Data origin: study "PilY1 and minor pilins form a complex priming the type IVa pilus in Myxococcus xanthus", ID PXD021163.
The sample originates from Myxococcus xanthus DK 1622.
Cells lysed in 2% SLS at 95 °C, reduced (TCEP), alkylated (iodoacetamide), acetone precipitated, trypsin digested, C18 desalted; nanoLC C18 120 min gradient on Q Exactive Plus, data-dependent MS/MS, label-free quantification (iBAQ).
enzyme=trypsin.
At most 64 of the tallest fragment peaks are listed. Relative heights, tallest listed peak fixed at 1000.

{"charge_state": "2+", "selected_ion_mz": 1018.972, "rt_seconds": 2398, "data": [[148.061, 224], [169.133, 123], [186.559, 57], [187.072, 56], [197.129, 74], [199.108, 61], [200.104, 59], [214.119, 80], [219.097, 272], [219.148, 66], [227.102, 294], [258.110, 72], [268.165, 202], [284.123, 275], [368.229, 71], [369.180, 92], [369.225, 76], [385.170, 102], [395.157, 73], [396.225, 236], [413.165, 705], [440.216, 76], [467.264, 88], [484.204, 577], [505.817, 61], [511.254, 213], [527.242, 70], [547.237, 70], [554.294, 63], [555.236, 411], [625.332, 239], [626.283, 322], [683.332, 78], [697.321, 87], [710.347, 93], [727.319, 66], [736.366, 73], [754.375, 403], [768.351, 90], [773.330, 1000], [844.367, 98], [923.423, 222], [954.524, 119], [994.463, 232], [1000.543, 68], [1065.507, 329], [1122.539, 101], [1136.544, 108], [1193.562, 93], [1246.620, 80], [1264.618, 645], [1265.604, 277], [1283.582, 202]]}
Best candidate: GAAPVASAEPAAEAAPEGEAAAE
Match confidence: secure, 99%
PTMs: none
Chemical formula: C85H133N23O35
Bonds covered: 12 of 22
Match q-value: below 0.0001
From protein: Small ribosomal subunit protein uS2 (rpsB, Q1D1H9)
Position in protein: 290-312
Taxon: Myxococcus xanthus
Neutral mass: 2035.929 Da
Order not fixed by the main ion series: G1-A3, P4-V5, P10-E13, P16-E17, G18-A21
Peak assignments:
m/z 148.061: y1
m/z 200.104: b3
m/z 214.119: internal AAA
m/z 219.097: y2
m/z 258.110: internal GEA
m/z 268.165: internal APV
m/z 284.123: internal PEG
m/z 368.229: a5
m/z 369.180: internal AEPA
m/z 385.170: internal SAEP
m/z 396.225: b5
m/z 413.165: internal PEGE
m/z 440.216: internal PAAEA
m/z 467.264: b6
m/z 484.204: internal PEGEA
m/z 511.254: internal PAAEAA
m/z 547.237: y6
m/z 554.294: b7
m/z 625.332: b8
m/z 736.366: b9-H2O
m/z 754.375: b9
m/z 773.330: y8
m/z 844.367: y9
m/z 1122.539: b13
m/z 1246.620: b15-H2O
m/z 1264.618: b15
m/z 1283.582: y14